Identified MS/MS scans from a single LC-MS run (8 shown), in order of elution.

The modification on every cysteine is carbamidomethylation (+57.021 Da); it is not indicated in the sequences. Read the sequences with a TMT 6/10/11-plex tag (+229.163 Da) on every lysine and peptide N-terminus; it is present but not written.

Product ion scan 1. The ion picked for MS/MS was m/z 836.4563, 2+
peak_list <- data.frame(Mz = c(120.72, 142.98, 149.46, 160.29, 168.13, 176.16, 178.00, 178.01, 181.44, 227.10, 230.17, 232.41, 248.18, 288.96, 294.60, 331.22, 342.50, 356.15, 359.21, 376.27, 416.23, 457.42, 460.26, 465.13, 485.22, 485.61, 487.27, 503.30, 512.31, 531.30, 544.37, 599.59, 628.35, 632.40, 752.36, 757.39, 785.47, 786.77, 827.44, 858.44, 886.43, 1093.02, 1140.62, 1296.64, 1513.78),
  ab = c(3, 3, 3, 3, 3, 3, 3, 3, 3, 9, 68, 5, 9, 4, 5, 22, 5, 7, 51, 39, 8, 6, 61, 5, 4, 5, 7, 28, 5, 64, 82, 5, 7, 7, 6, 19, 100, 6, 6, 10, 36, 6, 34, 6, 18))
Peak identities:
376.27  y1
544.37  y3
785.47  y6
359.21  b1
460.26  b2
531.30  b3
628.35  b4
757.39  b5
886.43  b6
331.22  a1
503.30  a3
858.44  a6
827.44  precursor-NH3++
227.10  int. PE
356.15  int. PEE
230.17  tag ion
Peptide: ETAPEEPGSPAK picked at isotope +1
ID confidence: firm
Monoisotopic mass: 1669.8929 Da
Explained intensity: 77%
Neutral mass: 1670.898 Da (M+1 peak)

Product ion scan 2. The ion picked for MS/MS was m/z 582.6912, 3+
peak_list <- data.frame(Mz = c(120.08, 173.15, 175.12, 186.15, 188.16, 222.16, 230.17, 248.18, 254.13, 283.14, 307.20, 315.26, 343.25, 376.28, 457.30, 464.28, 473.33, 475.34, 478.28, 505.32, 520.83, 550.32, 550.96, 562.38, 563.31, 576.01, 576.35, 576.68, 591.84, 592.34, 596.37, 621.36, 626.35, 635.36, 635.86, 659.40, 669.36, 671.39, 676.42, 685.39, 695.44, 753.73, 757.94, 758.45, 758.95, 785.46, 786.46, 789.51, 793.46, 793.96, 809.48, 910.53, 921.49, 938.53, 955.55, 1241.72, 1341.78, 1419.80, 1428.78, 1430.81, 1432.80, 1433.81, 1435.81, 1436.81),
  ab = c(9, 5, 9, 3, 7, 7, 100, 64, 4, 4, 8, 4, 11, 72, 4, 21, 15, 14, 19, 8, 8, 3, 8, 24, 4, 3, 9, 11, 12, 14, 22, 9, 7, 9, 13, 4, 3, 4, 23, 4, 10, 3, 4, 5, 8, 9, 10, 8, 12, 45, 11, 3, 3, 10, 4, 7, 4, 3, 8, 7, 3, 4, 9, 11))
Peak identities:
376.28  y1
475.34  y2
562.38  y3
676.42  y4
789.51  y5
343.25  b1
457.30  b2
307.20  b3++
955.55  b6
478.28  b6++
591.84  b8++
635.36  b9++
659.40  y4-NH3
596.37  b3-NH3
695.44  b4-NH3
809.48  b5-NH3
938.53  b6-NH3
626.35  b9-H2O++
315.26  a1
576.01  precursor-H2O+++
576.35  precursor-NH3+++
230.17  tag ion
576.68  precursor-NH3+++ iso1
592.34  b8++ iso1
635.86  b9++ iso1
Peptide: INRVNELNSVK picked at isotope +2
ID confidence: firm
Monoisotopic mass: 1743.0409 Da
Explained intensity: 54%
Neutral mass: 1745.052 Da (M+2 peak)

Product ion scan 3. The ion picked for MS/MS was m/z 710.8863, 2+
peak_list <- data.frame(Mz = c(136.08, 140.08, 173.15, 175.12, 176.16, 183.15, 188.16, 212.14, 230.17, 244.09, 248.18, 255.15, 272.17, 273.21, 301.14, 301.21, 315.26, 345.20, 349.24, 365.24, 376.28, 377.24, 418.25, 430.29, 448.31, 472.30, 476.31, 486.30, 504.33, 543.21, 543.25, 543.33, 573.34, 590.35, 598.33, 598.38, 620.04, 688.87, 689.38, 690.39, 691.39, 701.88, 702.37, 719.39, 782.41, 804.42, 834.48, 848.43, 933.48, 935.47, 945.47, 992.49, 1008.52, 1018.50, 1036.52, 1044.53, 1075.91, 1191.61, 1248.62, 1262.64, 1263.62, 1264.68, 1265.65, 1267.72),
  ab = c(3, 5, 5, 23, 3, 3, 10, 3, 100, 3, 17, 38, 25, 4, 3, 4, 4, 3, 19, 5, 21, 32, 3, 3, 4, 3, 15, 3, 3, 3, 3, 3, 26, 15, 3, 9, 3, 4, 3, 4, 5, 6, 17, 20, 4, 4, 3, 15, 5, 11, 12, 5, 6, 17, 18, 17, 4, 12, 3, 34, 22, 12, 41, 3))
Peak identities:
175.12  y1
272.17  y2
486.30  y4
573.34  y5
945.47  y8
1044.53  y9
377.24  b1
476.31  b2
590.35  b3
719.39  b4
848.43  b5
935.47  b6
1036.52  b7
255.15  y2-NH3
1018.50  b7-H2O
349.24  a1
448.31  a2
691.39  a4
1008.52  a7
701.88  precursor-H2O++
244.09  int. NE
230.17  tag ion
Peptide: FVNEESTIPR
ID confidence: firm
Monoisotopic mass: 1419.7561 Da
Explained intensity: 58%
Neutral mass: 1419.758 Da

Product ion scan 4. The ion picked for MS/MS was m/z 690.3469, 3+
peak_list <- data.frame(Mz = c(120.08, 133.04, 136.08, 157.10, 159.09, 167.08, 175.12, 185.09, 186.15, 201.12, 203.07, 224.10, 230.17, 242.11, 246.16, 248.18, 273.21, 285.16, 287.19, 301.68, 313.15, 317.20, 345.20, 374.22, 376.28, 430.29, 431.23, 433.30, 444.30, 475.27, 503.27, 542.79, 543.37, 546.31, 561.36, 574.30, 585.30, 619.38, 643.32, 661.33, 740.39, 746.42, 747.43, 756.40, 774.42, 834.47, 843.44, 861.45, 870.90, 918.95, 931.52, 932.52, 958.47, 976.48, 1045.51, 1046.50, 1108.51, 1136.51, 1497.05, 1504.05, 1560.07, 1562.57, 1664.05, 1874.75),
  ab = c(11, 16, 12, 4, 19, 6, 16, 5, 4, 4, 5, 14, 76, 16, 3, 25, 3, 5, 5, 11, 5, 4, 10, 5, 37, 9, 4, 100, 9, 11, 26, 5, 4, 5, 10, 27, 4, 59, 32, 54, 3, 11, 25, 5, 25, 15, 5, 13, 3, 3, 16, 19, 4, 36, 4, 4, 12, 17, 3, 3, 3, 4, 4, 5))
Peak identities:
376.28  y1
433.30  y2
619.38  y3
747.43  y5
834.47  y6
931.52  y7
287.19  b1
374.22  b2
503.27  b3
574.30  b4
661.33  b5
774.42  b6
861.45  b7
976.48  b8
1136.51  b9
301.68  y3-NH3++
643.32  b5-H2O
756.40  b6-H2O
843.44  b7-H2O
958.47  b8-H2O
475.27  a3
546.31  a4
746.42  a6
1108.51  a9
157.10  int. PS-CO
167.08  int. PS-H2O
185.09  int. PS
201.12  int. SL
203.07  int. SD
224.10  int. PSG-H2O
242.11  int. PSG
313.15  int. PSGA
133.04  C(cam) immonium
159.09  W immonium
230.17  tag ion
932.52  y7 iso1
Peptide: GSEASLSDCPSGAWGK picked at isotope +2
ID confidence: firm
Monoisotopic mass: 2066.0144 Da
Explained intensity: 81%
Neutral mass: 2068.019 Da (M+2 peak)

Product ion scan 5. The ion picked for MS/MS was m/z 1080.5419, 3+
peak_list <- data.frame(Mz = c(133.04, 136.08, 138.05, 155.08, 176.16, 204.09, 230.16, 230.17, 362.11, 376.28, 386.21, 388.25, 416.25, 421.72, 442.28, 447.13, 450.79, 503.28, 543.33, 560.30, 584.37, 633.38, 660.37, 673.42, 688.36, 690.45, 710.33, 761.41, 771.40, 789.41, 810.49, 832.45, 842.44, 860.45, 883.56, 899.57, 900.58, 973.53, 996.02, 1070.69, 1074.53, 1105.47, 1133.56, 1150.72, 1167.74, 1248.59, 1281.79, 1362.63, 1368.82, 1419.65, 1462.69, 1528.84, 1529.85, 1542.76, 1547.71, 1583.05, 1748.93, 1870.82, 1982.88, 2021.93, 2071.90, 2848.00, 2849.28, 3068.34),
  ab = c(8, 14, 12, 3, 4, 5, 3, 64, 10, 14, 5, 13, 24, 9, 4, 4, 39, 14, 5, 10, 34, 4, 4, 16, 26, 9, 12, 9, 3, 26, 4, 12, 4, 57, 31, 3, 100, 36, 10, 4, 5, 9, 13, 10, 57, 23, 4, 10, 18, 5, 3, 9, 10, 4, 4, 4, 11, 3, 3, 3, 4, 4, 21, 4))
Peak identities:
376.28  y1
690.45  y4
900.58  y6
450.79  y6++
1070.69  y8
1167.74  y9
584.37  y9++
1281.79  y10
1368.82  y11
1528.84  y12
1748.93  y14
996.02  y17++
416.25  b1
503.28  b2
560.30  b3
688.36  b4
789.41  b5
860.45  b6
973.53  b7
1133.56  b8
1248.59  b9
1362.63  b10
1419.65  b11
1547.71  b13
1870.82  b15
673.42  y4-NH3
883.56  y6-NH3
442.28  y6-NH3++
1150.72  y9-NH3
771.40  b5-H2O
842.44  b6-H2O
388.25  a1
660.37  a4
761.41  a5
832.45  a6
1074.53  precursor-NH3+++
155.08  int. PG
362.11  int. CSN
447.13  int. CDNG
133.04  C(cam) immonium
136.08  Y immonium
230.17  tag ion
1529.85  y12 iso1
Peptide: WSGQTAICDNGAGYCSNPGIPIGTRK picked at isotope +1
ID confidence: firm
Monoisotopic mass: 3237.6065 Da
Explained intensity: 86%
Neutral mass: 3238.604 Da (M+1 peak)

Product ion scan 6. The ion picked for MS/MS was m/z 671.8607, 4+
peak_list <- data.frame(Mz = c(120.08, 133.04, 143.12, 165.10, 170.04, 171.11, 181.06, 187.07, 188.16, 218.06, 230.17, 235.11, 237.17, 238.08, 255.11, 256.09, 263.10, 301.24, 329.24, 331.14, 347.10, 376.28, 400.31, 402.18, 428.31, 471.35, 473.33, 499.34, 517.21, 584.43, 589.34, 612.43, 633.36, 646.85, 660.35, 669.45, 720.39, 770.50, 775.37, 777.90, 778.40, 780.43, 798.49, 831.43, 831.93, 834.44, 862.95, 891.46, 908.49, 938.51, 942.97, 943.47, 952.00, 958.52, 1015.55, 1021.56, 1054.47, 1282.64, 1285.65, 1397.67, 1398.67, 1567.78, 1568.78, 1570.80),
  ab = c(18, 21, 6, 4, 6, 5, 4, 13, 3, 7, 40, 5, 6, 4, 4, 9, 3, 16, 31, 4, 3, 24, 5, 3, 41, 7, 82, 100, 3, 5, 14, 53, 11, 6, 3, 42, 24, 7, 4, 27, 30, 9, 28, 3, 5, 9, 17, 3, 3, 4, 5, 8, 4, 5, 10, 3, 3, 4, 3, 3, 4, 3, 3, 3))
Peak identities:
376.28  y1
473.33  y2
237.17  y2++
633.36  y3
780.43  y4
908.49  y5
1021.56  y6
589.34  y7++
646.85  y8++
720.39  y9++
777.90  y10++
834.44  y11++
862.95  y12++
942.97  y13++
329.24  b1
428.31  b2
499.34  b3
612.43  b4
669.45  b5
798.49  b6
958.52  b7
1015.55  b8
831.43  b13++
952.00  b15++
891.46  y5-NH3
301.24  a1
400.31  a2
471.35  a3
584.43  a4
770.50  a6
143.12  int. VA-CO
171.11  int. VA
187.07  int. GE
218.06  int. CG
235.11  int. DF-CO
263.10  int. DF
331.14  int. CGL
347.10  int. GEC
120.08  F immonium
133.04  C(cam) immonium
230.17  tag ion
778.40  y10++ iso1
831.93  b13++ iso1
943.47  y13++ iso1
Peptide: VVAIGECGLDFDRLQFCPK picked at isotope +2
ID confidence: firm
Monoisotopic mass: 2681.4075 Da
Explained intensity: 91%
Neutral mass: 2683.414 Da (M+2 peak)

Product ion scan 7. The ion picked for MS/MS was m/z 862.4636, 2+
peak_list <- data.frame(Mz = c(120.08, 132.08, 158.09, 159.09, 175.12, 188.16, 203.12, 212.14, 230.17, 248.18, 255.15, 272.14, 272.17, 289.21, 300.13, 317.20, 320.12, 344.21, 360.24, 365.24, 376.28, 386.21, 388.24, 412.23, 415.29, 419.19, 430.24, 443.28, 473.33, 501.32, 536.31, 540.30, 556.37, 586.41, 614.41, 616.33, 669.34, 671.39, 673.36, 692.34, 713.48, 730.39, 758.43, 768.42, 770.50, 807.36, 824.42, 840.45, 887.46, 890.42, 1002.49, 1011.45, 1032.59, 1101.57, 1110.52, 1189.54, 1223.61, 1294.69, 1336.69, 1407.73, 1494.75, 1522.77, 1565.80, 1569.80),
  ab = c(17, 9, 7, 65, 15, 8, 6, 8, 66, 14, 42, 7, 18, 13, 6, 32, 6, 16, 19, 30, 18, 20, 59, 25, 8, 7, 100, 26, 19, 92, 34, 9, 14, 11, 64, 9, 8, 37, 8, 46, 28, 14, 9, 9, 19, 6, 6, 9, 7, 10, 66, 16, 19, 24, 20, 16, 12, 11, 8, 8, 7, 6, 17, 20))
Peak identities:
175.12  y1
272.17  y2
430.24  y4
692.34  y6
807.36  y7
1011.45  y9
1110.52  y10
1223.61  y11
1336.69  y12
1407.73  y13
317.20  b1
388.24  b2
501.32  b3
614.41  b4
713.48  b5
770.50  b6
1032.59  b8
1294.69  b10
158.09  y1-NH3
255.15  y2-NH3
412.23  y4-H2O
289.21  a1
360.24  a2
473.33  a3
586.41  a4
320.12  int. GFD
419.19  int. VGFD
120.08  F immonium
230.17  tag ion
Peptide: SALIVGFDFDGTPR
ID confidence: firm
Monoisotopic mass: 1722.9144 Da
Explained intensity: 58%
Neutral mass: 1722.913 Da

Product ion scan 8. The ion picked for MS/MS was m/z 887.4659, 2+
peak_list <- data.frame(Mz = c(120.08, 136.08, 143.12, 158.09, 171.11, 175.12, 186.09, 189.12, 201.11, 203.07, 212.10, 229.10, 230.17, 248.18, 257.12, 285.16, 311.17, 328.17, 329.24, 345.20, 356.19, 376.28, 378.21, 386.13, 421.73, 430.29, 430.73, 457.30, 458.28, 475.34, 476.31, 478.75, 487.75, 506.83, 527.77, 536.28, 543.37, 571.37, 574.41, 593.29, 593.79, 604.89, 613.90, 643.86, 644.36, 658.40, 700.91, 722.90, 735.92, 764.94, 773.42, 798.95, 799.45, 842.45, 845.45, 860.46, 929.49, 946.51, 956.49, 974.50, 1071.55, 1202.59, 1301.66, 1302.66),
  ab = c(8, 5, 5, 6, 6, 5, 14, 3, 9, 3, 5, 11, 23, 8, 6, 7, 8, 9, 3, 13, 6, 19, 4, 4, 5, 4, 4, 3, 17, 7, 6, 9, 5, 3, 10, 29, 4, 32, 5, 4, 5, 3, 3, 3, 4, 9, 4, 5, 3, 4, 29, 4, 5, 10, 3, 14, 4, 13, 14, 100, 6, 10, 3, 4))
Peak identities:
189.12  y2
345.20  b1
458.28  b2
571.37  b3
658.40  b4
773.42  b5
860.46  b6
974.50  b7
1071.55  b8
1202.59  b9
1301.66  b10
171.11  y2-H2O
285.16  y3-H2O
356.19  y4-H2O
842.45  b6-H2O
956.49  b7-H2O
430.29  a2
543.37  a3
946.51  a7
158.09  int. AN-CO
186.09  int. AN
201.11  int. PM-CO
203.07  int. SD
212.10  int. NP
229.10  int. PM
257.12  int. ANA
328.17  int. PMV
230.17  tag ion
1302.66  b10 iso1
Peptide: DLISDSNPMVVANAV
ID confidence: firm
Monoisotopic mass: 1772.9181 Da
Explained intensity: 65%
Neutral mass: 1772.917 Da

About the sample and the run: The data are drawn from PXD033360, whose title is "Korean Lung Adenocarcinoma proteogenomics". The sample was sourced from Homo sapiens. Cryo-pulverized tissue lysed in 8 M urea, reduced, alkylated, LysC/trypsin digested, TMT 10-plex labelled, high-pH reversed-phase fractionated (24 fractions), nanoLC C18 50 cm, 180 min gradient, Q Exactive DDA HCD. Recorded for this sample: material: lung tissue; clinical group: never-smoker lung adenocarcinoma without EGFR or ALK alteration; extract: tryptic peptides, high-pH reversed-phase fraction, global proteome; fraction: 10. Digested with trypsin. Instrument = Q Exactive; fragmentation = HCD.